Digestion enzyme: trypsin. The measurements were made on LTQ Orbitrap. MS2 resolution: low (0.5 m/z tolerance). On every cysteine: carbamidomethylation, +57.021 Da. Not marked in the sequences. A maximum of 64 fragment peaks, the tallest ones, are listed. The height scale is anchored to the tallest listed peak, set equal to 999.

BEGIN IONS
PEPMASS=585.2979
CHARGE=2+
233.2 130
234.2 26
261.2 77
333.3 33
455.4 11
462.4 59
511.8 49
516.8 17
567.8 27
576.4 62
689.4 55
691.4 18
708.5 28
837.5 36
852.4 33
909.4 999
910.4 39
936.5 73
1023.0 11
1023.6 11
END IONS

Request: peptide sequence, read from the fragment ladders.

The precursor at m/z 585.2979, charge 2+, has a neutral mass of 1168.581 Da.

We read the y series from the C-terminus, starting from water plus a proton (19.018):
y2 234.2: +215.2 = perhaps K/Q + S, or N + T (order unknown)
y3 333.3: +99.1 = V
y4 462.4: +129.1 = E
y6 689.4: +227.0 = perhaps A + R, or K/Q + V, or L/I + N (order unknown)
y7 852.4: +163.0 = a mass that would fit Y
y8 909.4: +57.0 = G
Difference between MH+ and the last y ion: 260.2 = perhaps E + M, or F + L/I, or L/I + M(+15.99), or P + Y (order unknown)

b series, read from the N-terminus, beginning at a proton (1.007):
b2 261.2: +260.2 = perhaps E + M, or F + L/I, or L/I + M(+15.99), or P + Y (order unknown)
b ion 708.5: +447.3 = a gap of unknown composition
b ion 837.5: +129.0 = E
b ion 936.5: +99.0 = V
b ion 1023.6: +87.1 = S
Last b ion to MH+ minus water: 128.0 = K/Q

Reading, N- to C-terminus: <260.2>G<163.0><227.0>EVS(K/Q) (unresolved stretches are given as masses).

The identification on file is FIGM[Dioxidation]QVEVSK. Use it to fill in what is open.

The gap of 260.2 is FI, calculated 260.152.
The gap of 163.0 is M[Dioxidation], calculated 163.030.
The gap of 227.0 is QV, calculated 227.127.
The peptide's calculated mass is 1168.580 Da.

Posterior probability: 90%
Matched peaks: y8 = 909.4, a2 = 233.2, b2 = 261.2, b8 = 936.5, prec-H2O++ = 576.4, y4 = 462.4, y6 = 689.4, y9++ = 511.8, y8 iso1 = 910.4, b7 = 837.5, y7 = 852.4, y3 = 333.3, b6 = 708.5, y2 = 234.2, b6-NH3 = 691.4, b9 = 1023.6